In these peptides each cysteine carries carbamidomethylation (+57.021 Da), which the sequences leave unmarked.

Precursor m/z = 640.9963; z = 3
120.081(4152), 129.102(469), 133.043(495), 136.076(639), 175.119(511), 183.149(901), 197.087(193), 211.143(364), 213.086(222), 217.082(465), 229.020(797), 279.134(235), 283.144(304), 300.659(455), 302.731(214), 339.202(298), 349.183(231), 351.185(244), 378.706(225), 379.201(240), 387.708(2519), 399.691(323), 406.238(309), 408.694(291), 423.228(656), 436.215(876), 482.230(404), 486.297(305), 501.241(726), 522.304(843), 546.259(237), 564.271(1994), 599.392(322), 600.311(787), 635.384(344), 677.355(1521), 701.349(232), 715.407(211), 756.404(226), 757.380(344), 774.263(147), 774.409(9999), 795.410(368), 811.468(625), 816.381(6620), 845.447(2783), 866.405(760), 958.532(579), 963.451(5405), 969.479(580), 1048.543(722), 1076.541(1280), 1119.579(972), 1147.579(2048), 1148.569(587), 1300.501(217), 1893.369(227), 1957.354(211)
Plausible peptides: {"RSQEVTDFLAPLQSSSR": 0.99}
Mods: none; Molecular formula: C81H133N25O29; Monoisotopic mass: 1919.9701 Da; Error: -1.6 ppm; Backbone bonds with an ion: 12 of 16; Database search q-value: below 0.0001; Precursor neutral mass: 1919.967 Da; Order not fixed by the main ion series: R1-E4
Peak labels:
y1: 175.119
y3: 349.183
y4: 436.215
y5: 564.271
y6: 677.355
y7: 774.409
y7++: 387.708
y8: 845.447
y8++: 423.228
y9: 958.532
b4: 501.241
b5: 600.311
b5++: 300.659
b6: 701.349
b6++: 351.185
b7: 816.381
b7++: 408.694
b8: 963.451
b8++: 482.230
b9: 1076.541
b10: 1147.579
y5-H2O: 546.259
y7-H2O: 756.404
y7-NH3: 757.380
y7-H2O++: 378.706
y7-NH3++: 379.201
b7-H2O++: 399.691
a9: 1048.543
a10: 1119.579
int PL-CO: 183.149
int PL: 211.143
int TD: 217.082
int PLQ: 339.202
imm(F): 120.081

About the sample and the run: Source organism: Homo sapiens. Sample details: material: frontal cortex; clinical group: Alzheimer's disease. Digest: trypsin. Spectra from Orbitrap Eclipse, fragmentation method HCD.